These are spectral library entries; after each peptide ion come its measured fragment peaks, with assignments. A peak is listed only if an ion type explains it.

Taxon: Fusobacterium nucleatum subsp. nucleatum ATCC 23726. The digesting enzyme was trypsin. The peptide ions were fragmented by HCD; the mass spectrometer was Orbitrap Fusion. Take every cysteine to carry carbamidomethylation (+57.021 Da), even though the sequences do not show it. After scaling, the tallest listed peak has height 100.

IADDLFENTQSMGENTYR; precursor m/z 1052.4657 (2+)
pic 157.134 / 21.5 "a2"
pic 175.119 / 34.1 "y1"
pic 185.129 / 32.9 "b2"
pic 201.123 / 27.4 "int. DL-CO"
pic 229.118 / 34.1 "int. DL"
pic 261.160 / 19.3 "int. LF"
pic 300.156 / 29.8 "b3"
pic 302.099 / 81.5 "int. ADD"
pic 344.146 / 36.9 "int. DDL"
pic 387.188 / 40.0 "a4"
pic 415.183 / 100.0 "b4"
pic 553.274 / 37.5 "y4"
pic 739.338 / 53.0 "y6"
pic 870.379 / 48.9 "y7"
pic 957.411 / 77.4 "y8"
pic 1085.469 / 52.0 "y9"
pic 1186.517 / 62.4 "y10"
pic 1283.538 / 26.8 "y11-NH3"
pic 1300.561 / 78.4 "y11"
pic 1429.604 / 91.2 "y12"
pic 1576.672 / 61.2 "y13"
Conf.: very high